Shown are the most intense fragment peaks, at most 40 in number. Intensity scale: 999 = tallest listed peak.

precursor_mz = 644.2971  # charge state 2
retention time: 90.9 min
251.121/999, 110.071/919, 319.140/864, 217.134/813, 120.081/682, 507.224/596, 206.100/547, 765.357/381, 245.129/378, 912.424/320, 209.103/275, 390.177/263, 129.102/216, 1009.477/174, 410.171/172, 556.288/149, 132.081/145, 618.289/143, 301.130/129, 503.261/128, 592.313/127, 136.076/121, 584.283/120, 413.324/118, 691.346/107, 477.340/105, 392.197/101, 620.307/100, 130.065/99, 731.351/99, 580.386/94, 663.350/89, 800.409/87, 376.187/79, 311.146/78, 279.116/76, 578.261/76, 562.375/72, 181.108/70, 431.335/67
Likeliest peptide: MFPFFDIAHY
Assignment confidence: 0.99
Molecular formula: C65H82N12O14S
Calculated monoisotopic mass: 1286.5794 Da
Precursor mass error: +0.2 ppm
Share of listed intensity explained: 78%
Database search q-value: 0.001
From protein: Trimeric intracellular cation channel type B (TMEM38B, Q9NVV0)
Protein's organism: Homo sapiens
Observed mass: 1286.580 Da
Residues whose order the peaks leave open: M1-F2, H9-Y10
Peak annotations:
  110.071 H immonium
  120.081 F immonium
  136.076 Y immonium
  181.108 internal AH-CO
  209.103 internal AH
  217.134 internal FP-CO
  245.129 internal FP
  251.121 a2
  279.116 b2
  301.130 y2-H2O
  319.140 y2
  376.187 internal FDI
  390.177 y3
  392.197 internal FPF
  410.171 internal FFD
  503.261 y4
  507.224 internal PFFD
  618.289 y5
  620.307 internal PFFDI
  691.346 internal PFFDIA
  765.357 y6
  912.424 y7
  1009.477 y8

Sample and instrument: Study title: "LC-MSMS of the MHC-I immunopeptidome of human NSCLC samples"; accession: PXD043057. Species sampled: Homo sapiens. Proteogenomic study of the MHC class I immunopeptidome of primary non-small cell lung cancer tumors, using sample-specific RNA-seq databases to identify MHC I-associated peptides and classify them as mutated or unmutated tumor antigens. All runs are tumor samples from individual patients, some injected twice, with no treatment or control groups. Sample details: material: lung tumor tissue; clinical group: non-small cell lung carcinoma; extract: MHC class I immunoprecipitation (W6/32), eluted peptides. These peptides were analyzed without prior protease digestion. MS/MS acquired on orbitrap.